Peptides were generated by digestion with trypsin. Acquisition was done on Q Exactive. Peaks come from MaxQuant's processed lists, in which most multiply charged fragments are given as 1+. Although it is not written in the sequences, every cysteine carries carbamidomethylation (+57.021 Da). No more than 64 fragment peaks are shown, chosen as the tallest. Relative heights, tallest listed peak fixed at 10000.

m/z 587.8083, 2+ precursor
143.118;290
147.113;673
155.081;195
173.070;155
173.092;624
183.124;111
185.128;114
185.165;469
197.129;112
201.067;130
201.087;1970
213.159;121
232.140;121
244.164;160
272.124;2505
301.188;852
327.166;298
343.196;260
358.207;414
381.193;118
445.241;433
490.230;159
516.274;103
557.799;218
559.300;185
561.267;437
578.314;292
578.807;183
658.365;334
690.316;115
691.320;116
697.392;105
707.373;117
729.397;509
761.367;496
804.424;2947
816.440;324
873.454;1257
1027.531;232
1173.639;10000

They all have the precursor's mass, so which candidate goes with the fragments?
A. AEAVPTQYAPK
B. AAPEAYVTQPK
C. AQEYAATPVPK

A

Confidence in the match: 99%
Fragment matches: 147.11 = y1 | 173.09 = a2 | 201.09 = b2 | 244.16 = y2 | 272.12 = b3 | 327.17 = PTQ internal | 490.23 = PTQY internal | 561.27 = PTQYA internal | 578.81 = prec-H2O²⁺ | 707.37 = y6 | 804.42 = y7